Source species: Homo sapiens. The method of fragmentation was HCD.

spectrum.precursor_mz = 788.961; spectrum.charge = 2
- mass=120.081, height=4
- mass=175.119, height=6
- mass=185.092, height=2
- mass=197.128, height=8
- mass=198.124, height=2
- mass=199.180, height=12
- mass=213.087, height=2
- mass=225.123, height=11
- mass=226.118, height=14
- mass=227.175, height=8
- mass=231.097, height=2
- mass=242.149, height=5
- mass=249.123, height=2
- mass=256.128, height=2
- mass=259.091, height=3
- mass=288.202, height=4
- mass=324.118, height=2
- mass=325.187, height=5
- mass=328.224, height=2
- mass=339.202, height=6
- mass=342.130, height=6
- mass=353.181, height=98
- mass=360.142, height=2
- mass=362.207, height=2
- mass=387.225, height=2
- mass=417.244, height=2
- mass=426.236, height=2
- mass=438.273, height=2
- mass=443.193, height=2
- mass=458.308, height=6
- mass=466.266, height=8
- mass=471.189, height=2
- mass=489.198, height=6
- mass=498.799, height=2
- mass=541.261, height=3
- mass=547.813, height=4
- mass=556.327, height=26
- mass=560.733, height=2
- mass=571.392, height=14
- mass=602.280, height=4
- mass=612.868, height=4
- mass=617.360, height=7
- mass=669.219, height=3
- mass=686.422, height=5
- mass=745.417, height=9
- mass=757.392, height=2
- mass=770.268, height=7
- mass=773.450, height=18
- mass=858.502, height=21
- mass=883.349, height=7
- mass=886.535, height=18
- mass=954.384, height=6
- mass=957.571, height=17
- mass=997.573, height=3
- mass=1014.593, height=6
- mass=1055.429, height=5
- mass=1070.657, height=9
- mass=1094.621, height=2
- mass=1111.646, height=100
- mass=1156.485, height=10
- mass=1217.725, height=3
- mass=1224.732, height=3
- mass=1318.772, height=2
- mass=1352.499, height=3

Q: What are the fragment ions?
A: y1 +R at 175.119, y2 +L at 288.202, y4 +GL at 458.308, y5 +L at 571.392, y6 +D at 686.422, y7 +S at 773.450, y7^2+ at 387.225, y8 +L at 886.535, y9 +Q at 1014.593, y10 +P at 1111.646, y10^2+ at 556.327, y11 +L at 1224.732, y11^2+ at 612.868, b2 +(-17.03)-QL at 225.123, b3 +Q at 353.181, b4 +L at 466.266, y9-NH3 at 997.573, y9-H2O^2+ at 498.799, y10-NH3 at 1094.621, y10-NH3^2+ at 547.813, a2 at 197.128, a3 at 325.187, a4 at 438.273, internal-PQ-CO at 198.124, internal-LL-CO at 199.180, internal-PQ at 226.118, internal-LL at 227.175, internal-LQ at 242.149, internal-QLP at 339.202, internal-PQLS at 426.236, internal-PQLSD at 541.261

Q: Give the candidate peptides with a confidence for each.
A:
1. (-17.03)-QLQLPQLSDLGLLR (very likely, 90%)
Likely also present: EETFLVLQSLLER, charge 2, m/z 788.93; its peaks: b2 at 259.091, b3 at 360.142, y3 at 417.244, y5 at 617.360, y6 at 745.417, y7 at 858.502, y8 at 957.571, y9 at 1070.657, y10 at 1217.725, y11 at 1318.772